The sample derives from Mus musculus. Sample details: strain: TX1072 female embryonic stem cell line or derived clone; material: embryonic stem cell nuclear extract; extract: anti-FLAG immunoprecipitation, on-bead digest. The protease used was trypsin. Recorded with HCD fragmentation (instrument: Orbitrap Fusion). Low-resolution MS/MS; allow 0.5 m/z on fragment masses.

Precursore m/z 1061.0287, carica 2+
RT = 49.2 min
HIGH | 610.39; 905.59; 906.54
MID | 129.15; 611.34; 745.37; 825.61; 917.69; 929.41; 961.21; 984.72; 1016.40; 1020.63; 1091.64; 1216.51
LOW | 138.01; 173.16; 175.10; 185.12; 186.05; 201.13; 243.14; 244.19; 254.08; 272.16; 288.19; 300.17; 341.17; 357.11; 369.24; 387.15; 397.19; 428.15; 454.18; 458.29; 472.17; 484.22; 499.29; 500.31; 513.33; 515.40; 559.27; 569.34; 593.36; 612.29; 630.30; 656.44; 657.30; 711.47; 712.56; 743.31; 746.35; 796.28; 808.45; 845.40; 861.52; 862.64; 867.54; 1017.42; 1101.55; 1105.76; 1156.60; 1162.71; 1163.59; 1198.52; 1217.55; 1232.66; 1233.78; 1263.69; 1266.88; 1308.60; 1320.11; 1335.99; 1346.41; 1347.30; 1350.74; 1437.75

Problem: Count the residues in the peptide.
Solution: 21 amino acid residues.

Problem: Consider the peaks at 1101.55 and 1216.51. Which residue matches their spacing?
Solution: It works out to 114.96, which fits aspartate (D) (residue mass 115.03).

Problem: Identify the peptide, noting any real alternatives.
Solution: SLSPSPDSSTAADPPTPPQLR
Chance of being right: 99%

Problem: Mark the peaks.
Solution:
- a2, 173.16
- y1, 175.10
- b2, 201.13
- y4, 513.33
- b6, 569.34
- y5-NH3, 593.36
- y5, 610.39
- y5 iso1, 611.34
- y6, 711.47
- a8, 743.31
- y7, 808.45
- y16++, 825.61
- y8, 905.59
- y8 iso1, 906.54
- y18++, 917.69
- y19++, 961.21
- y9, 1020.63
- y10, 1091.64
- b12, 1101.55
- y11, 1162.71
- y11 iso1, 1163.59
- b13-H2O, 1198.52
- b13, 1216.51
- b13 iso1, 1217.55
- y12, 1263.69
- y13, 1350.74